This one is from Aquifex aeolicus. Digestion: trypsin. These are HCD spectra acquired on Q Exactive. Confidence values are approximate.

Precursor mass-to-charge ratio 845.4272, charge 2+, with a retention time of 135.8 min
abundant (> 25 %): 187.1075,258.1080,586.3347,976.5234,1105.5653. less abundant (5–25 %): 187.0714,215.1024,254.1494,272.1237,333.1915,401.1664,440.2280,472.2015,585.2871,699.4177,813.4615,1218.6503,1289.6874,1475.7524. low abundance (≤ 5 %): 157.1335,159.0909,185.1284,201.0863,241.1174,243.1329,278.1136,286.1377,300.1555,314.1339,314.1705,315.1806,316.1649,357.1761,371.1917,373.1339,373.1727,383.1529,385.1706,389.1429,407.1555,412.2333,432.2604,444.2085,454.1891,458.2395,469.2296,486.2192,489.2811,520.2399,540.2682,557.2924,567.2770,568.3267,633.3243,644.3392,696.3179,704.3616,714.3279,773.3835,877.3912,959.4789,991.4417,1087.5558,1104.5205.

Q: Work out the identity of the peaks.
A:
* 333.1915 = y2
* 432.2604 = y3
* 489.2811 = y4
* 586.3347 = y5
* 699.4177 = y6
* 813.4615 = y7
* 976.5234 = y8
* 1105.5653 = y9
* 1218.6503 = y10
* 1289.6874 = y11
* 1475.7524 = y13
* 215.1024 = b2
* 272.1237 = b3
* 401.1664 = b4
* 472.2015 = b5
* 585.2871 = b6
* 714.3279 = b7
* 877.3912 = b8
* 991.4417 = b9
* 1104.5205 = b10
* 315.1806 = y2-H2O
* 316.1649 = y2-NH3
* 1087.5558 = y9-H2O
* 383.1529 = b4-H2O
* 454.1891 = b5-H2O
* 567.2770 = b6-H2O
* 696.3179 = b7-H2O
* 187.1075 = a2
* 373.1727 = a4
* 444.2085 = a5
* 557.2924 = a6
* 157.1335 = internal AL-CO
* 185.1284 = internal AL
* 187.0714 = internal GE
* 201.0863 = internal EA
* 243.1329 = internal LE
* 254.1494 = internal PGV
* 258.1080 = internal GEA
* 278.1136 = internal YN
* 286.1377 = internal VGE
* 314.1705 = internal EAL
* 357.1761 = internal VGEA
* 371.1917 = internal GEAL
* 389.1429 = internal EYN-H2O
* 407.1555 = internal EYN
* 440.2280 = internal PGVW
* 520.2399 = internal LEYN
* 159.0909 = immonium W

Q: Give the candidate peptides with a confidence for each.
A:
  DVGEALEYNIPGVWK - 99%

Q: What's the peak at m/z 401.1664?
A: That peak, m/z 401.1664, is b4: the first 4 residues (DVGE), charge 1+.